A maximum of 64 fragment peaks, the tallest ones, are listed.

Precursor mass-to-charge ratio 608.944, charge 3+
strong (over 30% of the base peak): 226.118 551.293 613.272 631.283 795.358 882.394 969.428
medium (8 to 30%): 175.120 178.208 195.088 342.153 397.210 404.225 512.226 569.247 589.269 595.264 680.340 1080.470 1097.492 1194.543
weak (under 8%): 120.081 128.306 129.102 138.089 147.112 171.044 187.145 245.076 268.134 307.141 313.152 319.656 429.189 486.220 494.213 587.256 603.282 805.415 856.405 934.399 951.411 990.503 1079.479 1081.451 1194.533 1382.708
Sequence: HGFSTTPQSSDEFGTAR (prob. 0.99)
Modified residues: none | Theoretical neutral mass: 1823.8075 Da | Intensity explained: 81% | Bonds covered: 12 of 16 | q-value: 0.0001 | Measured neutral mass: 1823.810 Da
Peak annotations:
969.428  y9
631.283  b6
882.394  y8
613.272  b6-H2O
795.358  y7
551.293  y5
226.118  internal PQ
404.225  y4
680.340  y6
1194.543  y11
1097.492  y10
1080.470  y10-NH3
512.226  b5-H2O
589.269  y11-NH3²⁺
195.088  b2
175.120  y1
342.153  b3
120.081  imm(F)
1079.479  y10-H2O
951.411  y9-H2O
313.152  internal PQS
307.141  b6-H2O²⁺
429.189  b4
856.405  b8
245.076  internal DE

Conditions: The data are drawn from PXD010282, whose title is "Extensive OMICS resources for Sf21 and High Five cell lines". The study's record names Spodoptera frugiperda and Trichoplusia ni. The enzyme used for digestion was trypsin. Note that fragments of known charge are reported as if singly charged.